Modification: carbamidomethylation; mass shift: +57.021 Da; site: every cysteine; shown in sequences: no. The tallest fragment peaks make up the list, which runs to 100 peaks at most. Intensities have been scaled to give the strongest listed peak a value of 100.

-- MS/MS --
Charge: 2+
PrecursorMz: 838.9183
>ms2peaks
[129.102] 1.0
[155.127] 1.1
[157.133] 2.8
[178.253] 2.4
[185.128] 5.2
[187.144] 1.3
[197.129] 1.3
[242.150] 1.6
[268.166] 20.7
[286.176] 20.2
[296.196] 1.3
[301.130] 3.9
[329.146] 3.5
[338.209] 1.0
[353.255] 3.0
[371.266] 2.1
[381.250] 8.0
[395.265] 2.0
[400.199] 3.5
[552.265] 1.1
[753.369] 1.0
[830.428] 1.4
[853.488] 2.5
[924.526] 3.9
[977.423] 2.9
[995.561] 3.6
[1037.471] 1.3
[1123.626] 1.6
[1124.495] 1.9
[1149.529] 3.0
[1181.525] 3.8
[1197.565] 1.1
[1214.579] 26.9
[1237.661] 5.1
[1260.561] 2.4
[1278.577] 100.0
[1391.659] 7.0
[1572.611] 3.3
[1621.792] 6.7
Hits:
- ALTLPGSSENEYIM(ox)K(+8) | 99%
Modified residues: oxidation on M14 and a heavy SILAC label on K15; Calculated mass: 1675.8218 Da; Mass error: +0.1 ppm; Intensity explained: 77%; Bond coverage: 7 of 14; Source protein: Exportin-2 (CSE1L, P55060); Protein positions: 560-574; Taxon: Homo sapiens; Observed mass: 1675.822 Da; Residues the ladder does not order: A1-L2, S8-M14
Identified fragments:
y1 155.13
a2 157.13
b2 185.13
b3-H2O 268.17
b3 286.18
internal PGSS 329.15
b4-H2O 381.25
y8 1037.47
y9 1124.50
y10 1181.53
y11-CH4SO 1214.58
y11-H2O 1260.56
y11 1278.58
y12 1391.66

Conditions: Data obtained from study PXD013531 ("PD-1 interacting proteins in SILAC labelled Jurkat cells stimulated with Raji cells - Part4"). Sampled organism(s): Homo sapiens. Experimental condition: strain: Jurkat T cells with heavy-labelled Raji B cells; material: PD-1-OST affinity-purified complexes from cell lysate; extract: Strep-Tactin affinity purification. Enzyme used for proteolysis: trypsin. Instrument of acquisition: Orbitrap Fusion Lumos. Fragment peaks have been charge-reduced to 1+ wherever their charge could be determined.